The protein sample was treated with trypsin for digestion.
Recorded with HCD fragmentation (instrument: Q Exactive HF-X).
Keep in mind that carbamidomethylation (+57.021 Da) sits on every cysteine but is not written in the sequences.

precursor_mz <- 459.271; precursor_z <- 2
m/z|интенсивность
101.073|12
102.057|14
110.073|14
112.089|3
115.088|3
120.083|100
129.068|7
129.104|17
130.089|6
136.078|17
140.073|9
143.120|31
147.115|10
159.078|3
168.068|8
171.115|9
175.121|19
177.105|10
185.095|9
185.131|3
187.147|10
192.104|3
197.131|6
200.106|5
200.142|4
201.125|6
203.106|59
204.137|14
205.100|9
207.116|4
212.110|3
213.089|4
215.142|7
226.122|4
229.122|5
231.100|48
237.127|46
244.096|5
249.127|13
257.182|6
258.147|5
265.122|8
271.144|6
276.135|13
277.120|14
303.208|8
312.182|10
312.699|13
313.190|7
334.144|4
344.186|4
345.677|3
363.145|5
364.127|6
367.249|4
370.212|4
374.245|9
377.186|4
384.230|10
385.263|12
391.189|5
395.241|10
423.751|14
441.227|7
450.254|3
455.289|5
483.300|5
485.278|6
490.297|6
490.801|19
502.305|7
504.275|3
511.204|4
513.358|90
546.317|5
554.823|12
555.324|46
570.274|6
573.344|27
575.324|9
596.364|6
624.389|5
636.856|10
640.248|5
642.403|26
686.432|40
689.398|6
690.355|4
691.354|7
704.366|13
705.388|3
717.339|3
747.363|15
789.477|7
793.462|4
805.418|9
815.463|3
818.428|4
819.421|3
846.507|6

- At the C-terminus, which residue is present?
  K (lysine).

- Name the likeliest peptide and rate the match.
  AGFEPLRK
Match confidence: very strong

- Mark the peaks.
  120.083 → Imm-F
513.358 → y4
642.403 → y5
129.104 → y1-H2O
102.057 → Imm-E
423.751 → y7^2
276.135 → b3
312.699 → y5-H2O^2
101.073 → a2
147.115 → y1
395.241 → y6^2
129.068 → b2
313.190 → y5-NH3^2
789.477 → y6
257.182 → y4^2
130.089 → y1-NH3
624.389 → y5-H2O
334.144 → int(GFE)
367.249 → int(PLR)
112.089 → Imm-R-NH3

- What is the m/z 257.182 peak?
  The m/z 257.182 peak is y4^2, meaning the last 4 residues (PLRK), charge 2+.